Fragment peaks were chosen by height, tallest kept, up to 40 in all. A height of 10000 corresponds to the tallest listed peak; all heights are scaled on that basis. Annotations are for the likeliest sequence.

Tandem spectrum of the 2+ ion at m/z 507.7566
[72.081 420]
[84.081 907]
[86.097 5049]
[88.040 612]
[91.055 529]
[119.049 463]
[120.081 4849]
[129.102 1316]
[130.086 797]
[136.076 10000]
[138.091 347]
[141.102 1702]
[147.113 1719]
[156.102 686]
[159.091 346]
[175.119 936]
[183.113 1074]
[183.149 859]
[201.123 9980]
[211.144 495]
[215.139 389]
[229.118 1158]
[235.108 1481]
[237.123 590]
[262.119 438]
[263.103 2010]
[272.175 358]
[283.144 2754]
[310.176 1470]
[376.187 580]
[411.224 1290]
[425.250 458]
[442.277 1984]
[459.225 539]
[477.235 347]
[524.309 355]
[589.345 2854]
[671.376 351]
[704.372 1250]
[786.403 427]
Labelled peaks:
- y1 +K, 147.113
- y2 +Y, 310.176
- y3 +T, 411.224
- y4 +L, 524.309
- y5 +F, 671.376
- y6 +D, 786.403
- b2 +DL, 229.118
- y1-H2O, 129.102
- y1-NH3, 130.086
- a1, 88.040
- a2, 201.123
- LT internal, 215.139
- DF-CO internal, 235.108
- DF internal, 263.103
- LDF internal, 376.187
- DFLT internal, 477.235
- immonium K-NH3, 84.081
- immonium L/I, 86.097
- immonium F, 120.081
- immonium Y, 136.076
Proposed peptide: DLDFLTYK
Conf.: probable, 85%
Other candidates: none
Formula: C48H71N9O15
Error: -8.2 ppm
Cleavages seen: 6 of 7
Neutral mass: 1013.499 Da
Order not fixed by the main ion series: D1-L2

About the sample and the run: Biological source: Staphylococcus aureus. Sample conditions: strain: SA191REV (sequence type 239); material: cells; medium: LB. The digest was prepared with trypsin. Source instrument: Q Exactive HF.